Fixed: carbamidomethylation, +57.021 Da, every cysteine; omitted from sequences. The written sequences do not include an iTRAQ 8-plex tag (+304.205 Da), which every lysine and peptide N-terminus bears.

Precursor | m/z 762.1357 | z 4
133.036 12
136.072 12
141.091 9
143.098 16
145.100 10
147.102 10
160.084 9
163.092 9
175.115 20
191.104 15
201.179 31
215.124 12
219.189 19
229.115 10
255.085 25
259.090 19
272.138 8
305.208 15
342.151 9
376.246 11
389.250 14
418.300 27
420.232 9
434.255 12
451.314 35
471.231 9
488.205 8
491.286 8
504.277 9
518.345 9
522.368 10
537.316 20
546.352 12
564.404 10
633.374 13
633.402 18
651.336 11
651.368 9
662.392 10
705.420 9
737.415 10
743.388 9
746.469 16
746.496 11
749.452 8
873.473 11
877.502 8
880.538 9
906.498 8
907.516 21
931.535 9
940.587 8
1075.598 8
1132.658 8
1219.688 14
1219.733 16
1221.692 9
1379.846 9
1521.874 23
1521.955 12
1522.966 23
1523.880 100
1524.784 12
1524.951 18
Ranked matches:
1. IQSLCPTITGNVCCTEQQFDTLR [high, 90%]
PTMs: only the fixed ones; Elemental formula: C120[13C]7H209N36[15N]O43S3; Calculated mass: 3044.4672 Da; Matched intensity: 10%; Backbone bonds with an ion: 7 of 22; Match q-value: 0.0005; Neutral mass: 3044.514 Da; Residues the ladder does not order: S3-L4, P6-Q18, T21-R23
Annotated peaks: {"389.25": "y3", "418.30": "b1", "504.28": "y4", "546.35": "b2", "651.34": "y5", "746.47": "b4", "906.50": "b5"}

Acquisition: Origin (species): Arachis hypogaea. Sample details: run type: fraction series; material: shell; extract: high-pH reversed-phase peptide fraction; itraq channels: mixed treatment conditions. The digesting enzyme was trypsin. Note that the instrument was TripleTOF 5600.